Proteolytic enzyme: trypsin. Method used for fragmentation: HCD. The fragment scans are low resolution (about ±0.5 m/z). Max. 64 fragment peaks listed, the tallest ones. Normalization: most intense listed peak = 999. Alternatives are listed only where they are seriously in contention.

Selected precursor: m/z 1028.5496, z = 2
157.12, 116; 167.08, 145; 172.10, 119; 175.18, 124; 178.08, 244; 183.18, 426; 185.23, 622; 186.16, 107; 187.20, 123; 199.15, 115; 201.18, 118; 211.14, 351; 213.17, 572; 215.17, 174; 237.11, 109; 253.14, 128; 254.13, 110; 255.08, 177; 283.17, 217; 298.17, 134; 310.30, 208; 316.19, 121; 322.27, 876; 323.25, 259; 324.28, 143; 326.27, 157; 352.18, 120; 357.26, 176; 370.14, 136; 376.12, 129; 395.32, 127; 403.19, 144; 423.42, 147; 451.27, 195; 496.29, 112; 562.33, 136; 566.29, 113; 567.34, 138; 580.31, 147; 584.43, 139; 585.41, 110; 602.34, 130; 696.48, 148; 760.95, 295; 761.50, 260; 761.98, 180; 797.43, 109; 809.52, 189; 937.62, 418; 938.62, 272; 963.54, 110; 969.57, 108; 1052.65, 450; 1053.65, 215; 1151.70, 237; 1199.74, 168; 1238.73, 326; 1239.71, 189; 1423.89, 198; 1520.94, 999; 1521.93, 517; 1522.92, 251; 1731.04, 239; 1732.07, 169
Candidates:
- VILPLPGQSVDQLC[+57.0215]VDFR (99%)
Modified residues: carbamidomethylation on C14 | Calculated mass: 2055.0823 Da | Error: +1.1 ppm | Bond coverage: 13 of 17 | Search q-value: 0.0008 | Peptide ends: one end was not made by the enzyme | Residues the ladder does not order: V1-I2, G7-Q8, C14-D16
Fragment annotation:
* 1520.94 = y13 or b14
* 322.27 = y2
* 185.23 = a2
* 213.17 = b2
* 1052.65 = y8
* 937.62 = y7
* 1238.73 = y10
* 760.95 = y13++
* 938.62 = y7 iso1
* 1731.04 = y15
* 1151.70 = y9
* 1053.65 = y8 iso1
* 1423.89 = y12
* 809.52 = y6
* 1239.71 = y10 iso1
* 1732.07 = y15 iso1
* 326.27 = b3
* 696.48 = y5
* 423.42 = b4
* 175.18 = y1